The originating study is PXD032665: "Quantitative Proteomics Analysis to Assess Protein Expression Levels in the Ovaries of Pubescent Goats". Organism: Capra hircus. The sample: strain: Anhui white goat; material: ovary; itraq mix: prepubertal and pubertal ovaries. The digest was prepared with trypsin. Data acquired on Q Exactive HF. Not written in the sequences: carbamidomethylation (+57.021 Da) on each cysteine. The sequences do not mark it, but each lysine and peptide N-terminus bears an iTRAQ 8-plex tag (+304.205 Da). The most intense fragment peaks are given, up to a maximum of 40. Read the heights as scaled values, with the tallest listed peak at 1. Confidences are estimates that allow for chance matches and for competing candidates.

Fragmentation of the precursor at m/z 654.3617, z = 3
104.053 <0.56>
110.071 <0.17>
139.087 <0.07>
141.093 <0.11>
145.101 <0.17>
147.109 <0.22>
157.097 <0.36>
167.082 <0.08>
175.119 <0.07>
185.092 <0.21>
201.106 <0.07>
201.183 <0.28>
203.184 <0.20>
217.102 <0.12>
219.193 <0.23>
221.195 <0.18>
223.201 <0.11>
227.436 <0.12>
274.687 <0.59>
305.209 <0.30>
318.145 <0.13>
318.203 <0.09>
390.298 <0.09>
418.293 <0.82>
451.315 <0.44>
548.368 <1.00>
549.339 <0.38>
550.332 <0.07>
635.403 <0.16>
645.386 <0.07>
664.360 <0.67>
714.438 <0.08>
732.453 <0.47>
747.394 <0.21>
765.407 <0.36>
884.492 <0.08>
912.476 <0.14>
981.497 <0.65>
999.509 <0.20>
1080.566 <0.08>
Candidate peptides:
* IMN[Deamidated]TFSVMPSPK, probability 99%
Theoretical neutral mass: 1960.0623 Da; Intensity explained: 78%; Observed mass: 1960.063 Da
Peak annotations:
104.053 <0.56> Imm-M
110.071 <0.17> none
139.087 <0.07> none
141.093 <0.11> none
145.101 <0.17> none
147.109 <0.22> none
157.097 <0.36> internal PS-CO
167.082 <0.08> internal PS-H2O
175.119 <0.07> none
185.092 <0.21> internal PS
201.106 <0.07> none
201.183 <0.28> none
203.184 <0.20> none
217.102 <0.12> none
219.193 <0.23> none
221.195 <0.18> none
223.201 <0.11> none
227.436 <0.12> none
274.687 <0.59> y(2)²⁺
305.209 <0.30> intact tag
318.145 <0.13> internal SVM
318.203 <0.09> y(3)²⁺
390.298 <0.09> a(1)
418.293 <0.82> b(1)
451.315 <0.44> y(1)
548.368 <1.00> y(2)
549.339 <0.38> b(2)
550.332 <0.07> none
635.403 <0.16> y(3)
645.386 <0.07> none
664.360 <0.67> b(3)
714.438 <0.08> y(4)-H2O
732.453 <0.47> y(4)
747.394 <0.21> b(4)-H2O
765.407 <0.36> b(4)
884.492 <0.08> none
912.476 <0.14> b(5)
981.497 <0.65> b(6)-H2O
999.509 <0.20> b(6)
1080.566 <0.08> b(7)-H2O